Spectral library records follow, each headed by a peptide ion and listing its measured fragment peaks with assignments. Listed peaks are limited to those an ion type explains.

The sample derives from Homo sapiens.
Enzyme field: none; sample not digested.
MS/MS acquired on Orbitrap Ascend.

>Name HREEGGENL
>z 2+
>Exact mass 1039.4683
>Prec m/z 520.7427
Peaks
110.07		434 immonium H
229.12		357 y2-NH3
246.15		508 y2
294.17		311 b2
446.19		374 b8-H2O^2
455.19		3476 b8^2
511.74		844 prec-H2O^2
552.25		698 b4
609.27		333 b5
666.30		1309 b6
767.34		1370 a7
795.34		6715 b7
881.39		382 a8
892.36		2037 b8-NH3
903.42		462 y8
909.38		1498 b8
1040.48		9999 prec
Match confidence: 0.99